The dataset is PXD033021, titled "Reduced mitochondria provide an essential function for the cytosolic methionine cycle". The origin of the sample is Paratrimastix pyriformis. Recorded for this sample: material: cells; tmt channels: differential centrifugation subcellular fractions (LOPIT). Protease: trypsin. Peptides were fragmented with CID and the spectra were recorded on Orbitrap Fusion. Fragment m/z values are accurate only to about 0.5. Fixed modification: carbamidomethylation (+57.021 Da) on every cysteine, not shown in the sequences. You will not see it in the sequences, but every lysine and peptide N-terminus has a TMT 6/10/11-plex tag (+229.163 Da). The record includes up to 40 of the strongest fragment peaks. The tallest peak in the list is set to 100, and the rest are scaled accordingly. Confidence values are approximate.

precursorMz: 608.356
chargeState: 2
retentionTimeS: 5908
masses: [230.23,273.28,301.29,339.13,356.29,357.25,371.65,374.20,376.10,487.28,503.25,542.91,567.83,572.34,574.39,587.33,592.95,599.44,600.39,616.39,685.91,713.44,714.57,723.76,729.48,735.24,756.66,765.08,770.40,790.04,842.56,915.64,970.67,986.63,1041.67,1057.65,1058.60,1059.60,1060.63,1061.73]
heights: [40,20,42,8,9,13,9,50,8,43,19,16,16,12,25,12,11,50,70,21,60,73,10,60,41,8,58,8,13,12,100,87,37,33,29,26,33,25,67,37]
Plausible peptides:
  AWLLEQAR	0.99
Theoretical neutral mass: 1214.6974 Da | Bond coverage: 7 of 7 | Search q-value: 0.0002 | Neutral mass: 1214.697 Da
Fragment matches:
- 273.28: a1
- 301.29: b1
- 356.29: y3-H2O
- 357.25: y3-NH3
- 374.20: y3
- 487.28: b2
- 503.25: y4
- 572.34: a3
- 599.44: precursor-H2O++
- 600.39: b3
- 616.39: y5
- 713.44: b4
- 714.57: b4 M+1
- 729.48: y6
- 842.56: b5
- 915.64: y7
- 970.67: b6
- 1041.67: b7